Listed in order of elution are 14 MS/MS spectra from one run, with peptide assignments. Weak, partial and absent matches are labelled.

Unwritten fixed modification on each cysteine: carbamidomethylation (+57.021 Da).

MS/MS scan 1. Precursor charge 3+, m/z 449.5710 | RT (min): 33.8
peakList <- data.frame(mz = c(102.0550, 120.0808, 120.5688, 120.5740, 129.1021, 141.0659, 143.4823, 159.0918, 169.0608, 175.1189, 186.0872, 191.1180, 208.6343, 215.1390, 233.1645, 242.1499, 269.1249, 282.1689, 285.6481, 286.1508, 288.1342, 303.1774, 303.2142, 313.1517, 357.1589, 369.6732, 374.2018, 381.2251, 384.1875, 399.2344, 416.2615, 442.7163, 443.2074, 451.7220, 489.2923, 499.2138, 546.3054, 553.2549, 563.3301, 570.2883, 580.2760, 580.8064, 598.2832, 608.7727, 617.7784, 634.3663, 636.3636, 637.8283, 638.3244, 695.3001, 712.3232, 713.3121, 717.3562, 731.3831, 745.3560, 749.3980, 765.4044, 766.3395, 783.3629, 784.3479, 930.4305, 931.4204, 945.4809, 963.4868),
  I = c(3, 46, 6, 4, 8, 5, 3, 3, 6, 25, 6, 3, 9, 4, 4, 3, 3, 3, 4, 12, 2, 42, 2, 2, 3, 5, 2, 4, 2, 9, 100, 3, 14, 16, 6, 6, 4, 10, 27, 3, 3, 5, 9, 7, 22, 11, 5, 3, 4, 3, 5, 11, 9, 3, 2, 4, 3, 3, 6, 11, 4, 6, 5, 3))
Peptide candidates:
1) QGRPASDAKM(ox)LR via the M+1 peak, 55%
Neutral mass: 1345.691 Da (M+1 peak)
Marked peaks: 563.3301 (y4), 175.1189 (y1), 634.3663 (y5), 186.0872 (b2), 169.0608 (b2-NH3), 783.3629 (b8), 580.8064 (y10^2), 712.3232 (b7), 749.3980 (y6), 546.3054 (y4-NH3), 282.1689 (y4^2), 695.3001 (b7-NH3), 766.3395 (b8-NH3), 731.3831 (y6-H2O), 580.2760 (b6-NH3)

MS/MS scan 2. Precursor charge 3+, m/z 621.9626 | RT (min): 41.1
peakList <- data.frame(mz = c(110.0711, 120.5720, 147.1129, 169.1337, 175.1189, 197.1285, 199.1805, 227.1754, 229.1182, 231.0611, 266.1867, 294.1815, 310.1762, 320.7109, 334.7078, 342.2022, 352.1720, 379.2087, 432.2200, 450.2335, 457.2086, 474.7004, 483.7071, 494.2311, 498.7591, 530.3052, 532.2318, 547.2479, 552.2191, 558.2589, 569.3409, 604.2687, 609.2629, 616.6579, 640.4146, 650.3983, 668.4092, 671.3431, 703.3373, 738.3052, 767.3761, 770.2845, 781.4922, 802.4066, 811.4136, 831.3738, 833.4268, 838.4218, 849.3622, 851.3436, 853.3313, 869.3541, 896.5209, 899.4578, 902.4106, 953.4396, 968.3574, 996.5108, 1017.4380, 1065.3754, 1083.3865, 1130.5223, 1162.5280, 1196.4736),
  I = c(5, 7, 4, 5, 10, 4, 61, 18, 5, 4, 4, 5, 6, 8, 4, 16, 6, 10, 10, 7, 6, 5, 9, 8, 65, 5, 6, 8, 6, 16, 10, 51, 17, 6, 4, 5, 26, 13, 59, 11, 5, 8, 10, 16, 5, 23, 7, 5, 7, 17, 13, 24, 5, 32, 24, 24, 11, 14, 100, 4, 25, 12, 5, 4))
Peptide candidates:
1) GTSSCKLLDACLTM(ox)YK, 99%
Chemical formula: C77H130N20O27S3 | Precursor mass error: +4.5 ppm | Share of listed intensity explained: 27% | Neutral mass: 1862.866 Da | Peptide ends: one end was not made by the enzyme
Marked peaks: 1017.4380 (y8), 902.4106 (y7), 953.4396 (y8-CH4SO), 831.3738 (y6), 558.2589 (y4), 342.2022 (LLD internal), 671.3431 (y5), 1130.5223 (y9), 310.1762 (y2), 457.2086 (y3), 767.3761 (y6-CH4SO), 147.1129 (y1)

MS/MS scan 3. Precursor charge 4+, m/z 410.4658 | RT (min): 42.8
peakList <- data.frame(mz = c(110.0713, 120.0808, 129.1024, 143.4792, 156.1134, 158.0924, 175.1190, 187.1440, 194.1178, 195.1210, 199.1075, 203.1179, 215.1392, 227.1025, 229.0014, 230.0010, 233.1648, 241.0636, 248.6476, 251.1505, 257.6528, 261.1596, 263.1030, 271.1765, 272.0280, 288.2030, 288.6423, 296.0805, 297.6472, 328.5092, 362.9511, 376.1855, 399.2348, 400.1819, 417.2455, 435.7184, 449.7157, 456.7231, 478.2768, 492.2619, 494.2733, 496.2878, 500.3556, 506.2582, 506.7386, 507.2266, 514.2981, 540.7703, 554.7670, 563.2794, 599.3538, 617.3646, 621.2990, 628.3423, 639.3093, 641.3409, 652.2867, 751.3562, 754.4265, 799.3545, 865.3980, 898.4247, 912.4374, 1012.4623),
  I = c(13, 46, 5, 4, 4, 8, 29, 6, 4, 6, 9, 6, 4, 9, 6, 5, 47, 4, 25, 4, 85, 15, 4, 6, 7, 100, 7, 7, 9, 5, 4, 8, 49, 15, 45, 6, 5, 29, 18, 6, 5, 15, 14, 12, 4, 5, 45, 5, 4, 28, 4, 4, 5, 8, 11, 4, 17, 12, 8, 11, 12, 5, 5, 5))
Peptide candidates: no confident match
Neutral mass: 1637.834 Da

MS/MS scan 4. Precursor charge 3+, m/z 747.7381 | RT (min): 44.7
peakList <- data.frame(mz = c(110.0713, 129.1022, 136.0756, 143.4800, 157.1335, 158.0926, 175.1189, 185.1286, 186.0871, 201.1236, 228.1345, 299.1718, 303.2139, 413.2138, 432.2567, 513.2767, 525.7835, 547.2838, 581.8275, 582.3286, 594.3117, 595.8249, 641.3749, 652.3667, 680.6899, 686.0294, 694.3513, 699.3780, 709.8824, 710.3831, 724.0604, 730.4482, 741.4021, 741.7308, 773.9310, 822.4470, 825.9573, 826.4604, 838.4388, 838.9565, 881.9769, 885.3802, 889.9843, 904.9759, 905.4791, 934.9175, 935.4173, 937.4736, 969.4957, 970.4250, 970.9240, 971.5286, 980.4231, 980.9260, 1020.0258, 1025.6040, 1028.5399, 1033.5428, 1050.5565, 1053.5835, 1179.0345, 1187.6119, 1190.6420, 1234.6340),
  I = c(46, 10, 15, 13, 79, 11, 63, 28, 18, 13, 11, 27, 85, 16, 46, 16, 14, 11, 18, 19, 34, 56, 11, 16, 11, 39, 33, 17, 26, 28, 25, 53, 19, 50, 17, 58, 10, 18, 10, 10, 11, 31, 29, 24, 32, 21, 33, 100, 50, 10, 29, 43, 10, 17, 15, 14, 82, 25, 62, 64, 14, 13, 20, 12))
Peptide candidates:
1) VILSMMTTSLLIDNERLYK via the M+1 peak, 60%
Neutral mass: 2240.192 Da (M+1 peak)
Marked peaks: 937.4736 (y7), 1050.5565 (y8), 822.4470 (y6), 741.7308 (prec-NH3^3), 1190.6420 (b11), 741.4021 (prec-H2O^3), 582.3286 (y9^2), 513.2767 (NERL internal), 136.0756 (immonium Y), 525.7835 (y8^2), 129.1022 (y1-H2O)

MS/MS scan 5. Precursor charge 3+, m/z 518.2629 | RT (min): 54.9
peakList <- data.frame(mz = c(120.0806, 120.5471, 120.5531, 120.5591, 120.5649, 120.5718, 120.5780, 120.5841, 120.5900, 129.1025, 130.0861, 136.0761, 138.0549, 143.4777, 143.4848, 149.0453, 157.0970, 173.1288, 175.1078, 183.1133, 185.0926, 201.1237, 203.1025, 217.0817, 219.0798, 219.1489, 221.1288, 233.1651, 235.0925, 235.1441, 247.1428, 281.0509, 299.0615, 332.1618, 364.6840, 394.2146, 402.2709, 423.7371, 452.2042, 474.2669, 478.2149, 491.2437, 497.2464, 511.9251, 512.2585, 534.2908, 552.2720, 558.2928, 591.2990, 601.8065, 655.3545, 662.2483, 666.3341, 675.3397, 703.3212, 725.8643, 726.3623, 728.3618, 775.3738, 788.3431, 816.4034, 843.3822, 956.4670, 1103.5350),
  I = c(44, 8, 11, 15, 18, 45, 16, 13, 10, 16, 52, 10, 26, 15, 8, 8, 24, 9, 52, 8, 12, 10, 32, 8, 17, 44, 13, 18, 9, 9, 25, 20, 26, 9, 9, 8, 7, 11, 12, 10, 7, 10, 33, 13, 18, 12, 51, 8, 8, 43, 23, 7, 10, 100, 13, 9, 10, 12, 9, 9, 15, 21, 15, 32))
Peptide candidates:
1) TTFVSSLSSTSAHAR via the M+1 peak, 80%
Neutral mass: 1551.767 Da (M+1 peak)
Marked peaks: 675.3397 (y13^2), 175.1078 (a2), 552.2720 (y11^2), 120.0806 (immonium F), 601.8065 (y12^2), 1103.5350 (y11), 203.1025 (b2), 512.2585 (prec-H2O^3 iso1), 511.9251 (prec-H2O^3), 185.0926 (b2-H2O), 666.3341 (y13-H2O^2), 726.3623 (y14^2 iso1), 725.8643 (y14^2), 332.1618 (b3-H2O)

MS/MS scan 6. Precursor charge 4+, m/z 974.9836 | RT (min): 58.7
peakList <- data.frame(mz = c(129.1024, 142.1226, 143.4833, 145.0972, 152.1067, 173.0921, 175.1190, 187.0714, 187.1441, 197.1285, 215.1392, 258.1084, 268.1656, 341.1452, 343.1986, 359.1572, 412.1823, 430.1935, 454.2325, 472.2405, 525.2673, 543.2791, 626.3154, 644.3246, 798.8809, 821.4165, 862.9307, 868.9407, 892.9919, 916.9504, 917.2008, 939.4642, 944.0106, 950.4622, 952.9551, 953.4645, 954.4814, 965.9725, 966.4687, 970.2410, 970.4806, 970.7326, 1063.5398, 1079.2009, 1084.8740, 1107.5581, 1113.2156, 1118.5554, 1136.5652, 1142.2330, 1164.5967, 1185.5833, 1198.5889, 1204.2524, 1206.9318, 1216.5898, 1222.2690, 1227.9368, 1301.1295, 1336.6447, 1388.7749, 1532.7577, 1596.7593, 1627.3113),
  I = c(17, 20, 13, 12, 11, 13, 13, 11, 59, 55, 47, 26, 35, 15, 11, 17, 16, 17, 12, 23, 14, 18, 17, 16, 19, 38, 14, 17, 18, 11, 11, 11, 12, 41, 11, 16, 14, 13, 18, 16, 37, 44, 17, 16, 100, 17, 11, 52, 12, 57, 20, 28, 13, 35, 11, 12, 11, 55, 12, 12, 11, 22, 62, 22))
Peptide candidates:
1) LTAGEATPINLTNHSYFN(deam)LNKPYGDTIEGTEIM(ox)VR, 35%
2) LTAGEATPINLTNHSYFNLN(deam)KPYGDTIEGTEIM(ox)VR, 30%
3) LTAGEATPINLTNHSYFNLNKPYGDTIEGTEIM(ox)VR via the M+1 peak, 10%
4) LTAGEATPIN(deam)LTNHSYFNLNKPYGDTIEGTEIM(ox)VR, 5%
The extra dalton could be deamidation or an isotope peak.
Neutral mass: 3895.905 Da
Marked peaks (first sequence): 1596.7593 (y14), 187.1441 (a2), 197.1285 (b2-H2O), 215.1392 (b2), 970.7326 (prec-NH3^4), 950.4622 (y8), 821.4165 (y7), 970.4806 (prec-H2O^4), 268.1656 (b3-H2O), 1185.5833 (y31^3), 258.1084 (AGE internal), 472.2405 (b5), 1627.3113 (y28^2), 1532.7577 (y14-CH4SO), 1164.5967 (y10), 798.8809 (y14^2), 543.2791 (b6), 626.3154 (b7-H2O), 1063.5398 (y9), 359.1572 (TAGE internal), 644.3246 (b7), 862.9307 (y15^2), 525.2673 (b6-H2O), 173.0921 (TA internal), 175.1190 (y1), 145.0972 (TA-CO internal), 1336.6447 (y12), 1301.1295 (y22^2), 454.2325 (b5-H2O), 187.0714 (GE internal), 343.1986 (b4)

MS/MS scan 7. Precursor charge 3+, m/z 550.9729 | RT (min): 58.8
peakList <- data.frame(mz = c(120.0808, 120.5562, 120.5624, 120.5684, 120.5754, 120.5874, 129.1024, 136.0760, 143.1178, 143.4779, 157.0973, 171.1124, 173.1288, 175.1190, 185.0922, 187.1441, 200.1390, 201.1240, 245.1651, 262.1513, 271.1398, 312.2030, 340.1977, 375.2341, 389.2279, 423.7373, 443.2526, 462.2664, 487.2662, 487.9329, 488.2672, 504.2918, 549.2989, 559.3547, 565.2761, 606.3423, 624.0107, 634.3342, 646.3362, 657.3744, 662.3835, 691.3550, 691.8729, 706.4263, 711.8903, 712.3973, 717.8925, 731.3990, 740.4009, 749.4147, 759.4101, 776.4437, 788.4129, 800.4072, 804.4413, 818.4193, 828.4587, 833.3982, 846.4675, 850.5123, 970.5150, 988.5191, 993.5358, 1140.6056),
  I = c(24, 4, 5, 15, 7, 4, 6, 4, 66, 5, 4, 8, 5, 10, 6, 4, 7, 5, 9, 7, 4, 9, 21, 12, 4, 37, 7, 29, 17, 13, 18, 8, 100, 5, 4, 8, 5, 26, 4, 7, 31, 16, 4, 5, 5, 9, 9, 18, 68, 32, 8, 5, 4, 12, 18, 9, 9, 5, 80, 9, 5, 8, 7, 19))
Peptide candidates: not identified
Neutral mass: 1649.897 Da

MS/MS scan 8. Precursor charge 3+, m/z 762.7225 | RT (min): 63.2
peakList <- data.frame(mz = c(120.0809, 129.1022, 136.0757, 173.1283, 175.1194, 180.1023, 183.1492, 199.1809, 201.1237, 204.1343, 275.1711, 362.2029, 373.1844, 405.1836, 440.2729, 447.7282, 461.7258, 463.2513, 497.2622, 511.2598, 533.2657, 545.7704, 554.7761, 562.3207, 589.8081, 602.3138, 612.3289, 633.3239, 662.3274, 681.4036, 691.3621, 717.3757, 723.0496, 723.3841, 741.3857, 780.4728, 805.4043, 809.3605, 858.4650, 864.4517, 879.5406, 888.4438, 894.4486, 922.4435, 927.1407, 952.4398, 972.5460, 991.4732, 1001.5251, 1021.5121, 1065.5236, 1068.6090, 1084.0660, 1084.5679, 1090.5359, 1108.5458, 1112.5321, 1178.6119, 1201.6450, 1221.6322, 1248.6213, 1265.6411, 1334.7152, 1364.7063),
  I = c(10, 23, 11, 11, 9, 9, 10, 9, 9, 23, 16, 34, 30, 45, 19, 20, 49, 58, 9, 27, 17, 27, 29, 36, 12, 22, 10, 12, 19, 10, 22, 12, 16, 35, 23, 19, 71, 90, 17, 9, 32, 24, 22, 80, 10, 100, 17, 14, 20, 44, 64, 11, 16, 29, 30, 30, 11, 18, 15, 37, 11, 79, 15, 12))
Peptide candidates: none found
Neutral mass: 2285.146 Da

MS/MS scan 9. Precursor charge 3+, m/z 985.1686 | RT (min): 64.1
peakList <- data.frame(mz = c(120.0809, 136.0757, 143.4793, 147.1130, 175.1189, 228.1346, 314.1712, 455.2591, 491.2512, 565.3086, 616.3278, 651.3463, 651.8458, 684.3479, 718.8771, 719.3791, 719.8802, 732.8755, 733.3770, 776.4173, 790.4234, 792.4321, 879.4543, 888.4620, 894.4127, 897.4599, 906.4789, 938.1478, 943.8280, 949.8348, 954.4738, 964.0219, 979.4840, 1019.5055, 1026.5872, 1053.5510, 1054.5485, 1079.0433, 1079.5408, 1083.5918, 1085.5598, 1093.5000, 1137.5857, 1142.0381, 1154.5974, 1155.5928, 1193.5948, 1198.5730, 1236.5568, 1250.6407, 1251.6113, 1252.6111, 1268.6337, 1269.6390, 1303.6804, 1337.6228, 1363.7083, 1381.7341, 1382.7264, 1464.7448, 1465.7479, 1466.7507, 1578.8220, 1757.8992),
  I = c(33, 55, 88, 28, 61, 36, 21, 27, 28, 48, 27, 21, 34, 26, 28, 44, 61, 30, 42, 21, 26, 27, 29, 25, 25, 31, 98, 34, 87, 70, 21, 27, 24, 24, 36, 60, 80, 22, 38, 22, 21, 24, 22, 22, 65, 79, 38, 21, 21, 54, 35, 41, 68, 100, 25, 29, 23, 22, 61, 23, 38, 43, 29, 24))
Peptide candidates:
1) NLNLLDIN(deam)GIDPETGTTLLYEYSQKK, 45%
Neutral mass: 2952.484 Da
Marked peaks: 1155.5928 (y9-NH3 iso1), 1154.5974 (y9-NH3), 136.0757 (immonium Y), 1079.5408 (y19^2), 1193.5948 (y21^2), 228.1346 (b2), 879.4543 (y15^2), 147.1130 (y1), 455.2591 (b4), 1757.8992 (y15), 979.4840 (prec-NH3^3), 1363.7083 (y24^2)

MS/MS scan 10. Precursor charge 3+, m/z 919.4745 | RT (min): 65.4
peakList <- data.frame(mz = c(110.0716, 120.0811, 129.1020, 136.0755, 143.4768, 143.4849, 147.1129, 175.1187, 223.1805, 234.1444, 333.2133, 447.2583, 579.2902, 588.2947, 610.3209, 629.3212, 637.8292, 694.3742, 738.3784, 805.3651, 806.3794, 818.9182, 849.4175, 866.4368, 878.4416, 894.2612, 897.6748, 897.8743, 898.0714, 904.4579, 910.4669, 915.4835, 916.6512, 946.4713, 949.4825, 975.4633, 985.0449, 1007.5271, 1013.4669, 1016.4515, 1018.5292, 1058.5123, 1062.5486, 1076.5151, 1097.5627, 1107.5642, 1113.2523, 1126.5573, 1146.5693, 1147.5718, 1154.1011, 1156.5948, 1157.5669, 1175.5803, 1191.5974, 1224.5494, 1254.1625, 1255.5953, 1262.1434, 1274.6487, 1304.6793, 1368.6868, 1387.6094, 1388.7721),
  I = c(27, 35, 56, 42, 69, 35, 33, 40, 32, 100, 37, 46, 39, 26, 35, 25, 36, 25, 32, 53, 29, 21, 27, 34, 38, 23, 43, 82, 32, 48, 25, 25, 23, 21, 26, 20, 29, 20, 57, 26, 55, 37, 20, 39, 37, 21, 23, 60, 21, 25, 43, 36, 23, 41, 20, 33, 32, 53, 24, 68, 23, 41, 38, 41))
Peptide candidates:
1) YYHNNILGTVVLLELM(ox)QQYNVSK via the M+1 peak, 99%
Chemical formula: C125H195N31O37S | Share of listed intensity explained: 50% | Neutral mass: 2755.402 Da (M+1 peak)
Marked peaks: 234.1444 (y2), 1274.6487 (b11), 1126.5573 (y9), 1013.4669 (y8), 129.1020 (y1-H2O), 805.3651 (b6), 1255.5953 (y10), 447.2583 (y4), 136.0755 (immonium Y), 1175.5803 (b10), 1368.6868 (y11), 579.2902 (b10-H2O^2), 1076.5151 (b9), 333.2133 (y3), 1058.5123 (b9-H2O), 637.8292 (b11^2), 610.3209 (y5), 866.4368 (y7), 147.1129 (y1), 738.3784 (y6), 110.0716 (immonium H), 849.4175 (y7-NH3), 588.2947 (b10^2), 694.3742 (b12^2), 629.3212 (b11-NH3^2), 1304.6793 (y11-CH4SO), 1157.5669 (b10-H2O), 1146.5693 (b19-NH3^2), 1191.5974 (y10-CH4SO), 975.4633 (b8)

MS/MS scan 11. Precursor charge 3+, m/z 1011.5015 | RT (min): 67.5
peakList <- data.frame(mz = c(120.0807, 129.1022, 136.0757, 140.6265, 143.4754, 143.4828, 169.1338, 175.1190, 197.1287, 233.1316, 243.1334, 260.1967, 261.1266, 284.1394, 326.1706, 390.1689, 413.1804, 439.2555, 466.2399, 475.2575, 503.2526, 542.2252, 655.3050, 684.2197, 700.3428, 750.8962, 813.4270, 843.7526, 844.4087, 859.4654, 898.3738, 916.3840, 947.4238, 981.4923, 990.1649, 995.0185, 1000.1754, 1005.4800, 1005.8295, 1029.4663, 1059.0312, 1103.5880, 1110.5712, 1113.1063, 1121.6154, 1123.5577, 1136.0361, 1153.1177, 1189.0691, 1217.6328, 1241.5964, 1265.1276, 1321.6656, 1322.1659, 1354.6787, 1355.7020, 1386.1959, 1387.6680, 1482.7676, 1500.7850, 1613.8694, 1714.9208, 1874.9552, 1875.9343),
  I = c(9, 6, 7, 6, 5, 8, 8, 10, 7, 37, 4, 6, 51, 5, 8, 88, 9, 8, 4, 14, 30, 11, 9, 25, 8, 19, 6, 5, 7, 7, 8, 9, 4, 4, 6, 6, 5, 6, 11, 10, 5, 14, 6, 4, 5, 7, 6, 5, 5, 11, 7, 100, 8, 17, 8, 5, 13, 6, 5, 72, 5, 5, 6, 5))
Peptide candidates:
1) M(ox)IEIPWEELCTIPSVNPFHSFVEIK via the M+1 peak, 99%
Chemical formula: C140H211N31O40S2 | Share of listed intensity explained: 72% | Neutral mass: 3031.483 Da (M+1 peak)
Marked peaks: 1265.1276 (y21^2), 390.1689 (b3), 1500.7850 (y13), 261.1266 (b2), 233.1316 (a2), 503.2526 (b4), 750.8962 (y13^2), 1322.1659 (y22^2 iso1), 1103.5880 (y9), 475.2575 (a4), 1386.1959 (y23^2), 542.2252 (PWEE internal), 1217.6328 (y10), 655.3050 (PWEEL internal), 120.0807 (immonium F), 413.1804 (PWE internal), 439.2555 (b4-CH4SO), 326.1706 (b3-CH4SO), 1321.6656 (y22^2), 197.1287 (b2-CH4SO), 859.4654 (y7), 1123.5577 (y19^2), 260.1967 (y2), 129.1022 (y1-H2O), 1874.9552 (y16), 1482.7676 (y13-H2O), 284.1394 (PW internal), 1059.0312 (y18^2), 1613.8694 (y14), 1714.9208 (y15), 243.1334 (IE internal)

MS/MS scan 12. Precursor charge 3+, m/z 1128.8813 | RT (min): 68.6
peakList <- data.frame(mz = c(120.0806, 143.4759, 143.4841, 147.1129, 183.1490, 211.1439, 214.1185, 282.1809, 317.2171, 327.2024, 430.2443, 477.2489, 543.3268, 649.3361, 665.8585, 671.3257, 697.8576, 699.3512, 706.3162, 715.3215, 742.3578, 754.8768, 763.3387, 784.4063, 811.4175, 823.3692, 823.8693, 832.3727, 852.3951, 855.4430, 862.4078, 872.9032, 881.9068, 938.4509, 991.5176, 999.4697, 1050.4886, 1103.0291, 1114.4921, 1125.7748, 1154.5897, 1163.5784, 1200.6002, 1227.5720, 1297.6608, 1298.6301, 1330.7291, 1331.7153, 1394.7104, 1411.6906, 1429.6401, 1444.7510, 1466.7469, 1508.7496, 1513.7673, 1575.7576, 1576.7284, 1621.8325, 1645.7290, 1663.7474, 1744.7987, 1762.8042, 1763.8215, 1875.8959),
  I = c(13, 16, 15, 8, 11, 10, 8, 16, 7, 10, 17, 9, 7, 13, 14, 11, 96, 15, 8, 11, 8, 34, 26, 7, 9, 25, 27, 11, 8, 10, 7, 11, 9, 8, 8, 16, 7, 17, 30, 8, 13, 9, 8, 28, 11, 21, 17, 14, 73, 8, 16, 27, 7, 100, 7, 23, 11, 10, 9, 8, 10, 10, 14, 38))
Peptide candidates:
1) VNLIGEHIDYCDFSVLPLAIDFDM(ox)LCAVK via the M+1 peak, 99%
Chemical formula: C152H235N35O46S3 | Share of listed intensity explained: 57% | Neutral mass: 3383.622 Da (M+1 peak)
Marked peaks: 1508.7496 (y13), 1875.8959 (b16), 754.8768 (y13^2), 1114.4921 (y9), 1227.5720 (y10), 823.8693 (b14-NH3^2), 1444.7510 (y13-CH4SO), 823.3692 (b14-H2O^2), 1429.6401 (b12), 282.1809 (PLA internal), 999.4697 (y8), 1763.8215 (b15 iso1), 120.0806 (immonium F), 1154.5897 (b10), 715.3215 (b12^2), 832.3727 (b14^2), 1576.7284 (b13), 183.1490 (LP-CO internal), 872.9032 (b15-H2O^2), 1762.8042 (b15), 211.1439 (LP internal), 327.2024 (b3), 1744.7987 (b15-H2O), 1621.8325 (y14), 881.9068 (b15^2), 811.4175 (y14^2), 1645.7290 (b14-H2O), 477.2489 (y4), 1163.5784 (y10-CH4SO), 147.1129 (y1), 991.5176 (b9), 852.3951 (y7), 1411.6906 (y12), 938.4509 (b16^2), 214.1185 (b2), 706.3162 (b12-H2O^2), 1663.7474 (b14), 1050.4886 (y9-CH4SO), 317.2171 (y3)

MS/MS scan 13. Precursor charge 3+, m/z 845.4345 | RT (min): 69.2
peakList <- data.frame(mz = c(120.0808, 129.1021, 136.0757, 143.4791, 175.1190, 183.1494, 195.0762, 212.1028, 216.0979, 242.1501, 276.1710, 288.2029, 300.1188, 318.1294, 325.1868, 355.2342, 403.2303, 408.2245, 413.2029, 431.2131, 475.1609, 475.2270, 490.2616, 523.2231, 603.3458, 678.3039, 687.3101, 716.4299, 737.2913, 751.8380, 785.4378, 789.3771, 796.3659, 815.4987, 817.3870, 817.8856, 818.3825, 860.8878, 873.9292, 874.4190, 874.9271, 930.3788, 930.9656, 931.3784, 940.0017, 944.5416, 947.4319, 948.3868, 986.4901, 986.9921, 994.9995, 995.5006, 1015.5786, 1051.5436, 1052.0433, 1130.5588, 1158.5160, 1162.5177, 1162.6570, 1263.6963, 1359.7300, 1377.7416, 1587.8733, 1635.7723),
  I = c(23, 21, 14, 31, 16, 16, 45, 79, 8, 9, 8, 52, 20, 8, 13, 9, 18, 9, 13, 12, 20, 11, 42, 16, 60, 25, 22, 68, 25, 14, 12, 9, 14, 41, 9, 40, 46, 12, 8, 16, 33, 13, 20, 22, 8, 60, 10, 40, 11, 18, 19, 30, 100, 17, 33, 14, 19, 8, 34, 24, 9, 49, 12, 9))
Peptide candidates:
1) M(ox)ADTVQTNGRASLLAAVNNRASTR via the M+1 peak, 25%
Neutral mass: 2533.282 Da (M+1 peak)
Marked peaks: 175.1190 (y1), 276.1710 (y2)

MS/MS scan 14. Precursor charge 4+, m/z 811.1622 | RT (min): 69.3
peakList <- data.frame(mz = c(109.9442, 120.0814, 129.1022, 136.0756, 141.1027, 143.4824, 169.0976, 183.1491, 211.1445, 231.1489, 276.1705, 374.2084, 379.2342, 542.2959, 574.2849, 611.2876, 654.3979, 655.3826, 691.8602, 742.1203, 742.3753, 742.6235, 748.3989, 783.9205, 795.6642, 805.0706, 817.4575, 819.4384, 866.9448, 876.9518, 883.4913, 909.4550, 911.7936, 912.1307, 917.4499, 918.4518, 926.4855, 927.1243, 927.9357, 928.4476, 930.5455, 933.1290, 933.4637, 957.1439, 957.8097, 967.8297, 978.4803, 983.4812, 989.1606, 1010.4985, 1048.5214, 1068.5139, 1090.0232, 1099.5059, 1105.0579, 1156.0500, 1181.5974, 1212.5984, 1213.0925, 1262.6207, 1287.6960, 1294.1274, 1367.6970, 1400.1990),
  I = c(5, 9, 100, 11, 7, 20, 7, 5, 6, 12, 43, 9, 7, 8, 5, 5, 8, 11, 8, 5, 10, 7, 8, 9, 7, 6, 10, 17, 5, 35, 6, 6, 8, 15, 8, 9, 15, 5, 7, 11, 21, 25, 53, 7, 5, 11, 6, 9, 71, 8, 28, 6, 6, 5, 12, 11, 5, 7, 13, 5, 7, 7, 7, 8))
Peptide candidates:
1) SLDTSSYGNDNM(ox)AATNKNIAILIDDTIILK via the M+1 peak, 30%
Neutral mass: 3240.620 Da (M+1 peak)
Marked peaks: 129.1022 (y1-H2O), 930.5455 (y8), 1213.0925 (b23^2 iso1), 136.0756 (immonium Y), 1156.0500 (b22^2), 817.4575 (y7), 1212.5984 (b23^2), 1099.5059 (b21^2)

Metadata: The protein sample was treated with trypsin for digestion. The peptides were measured on Orbitrap Ascend.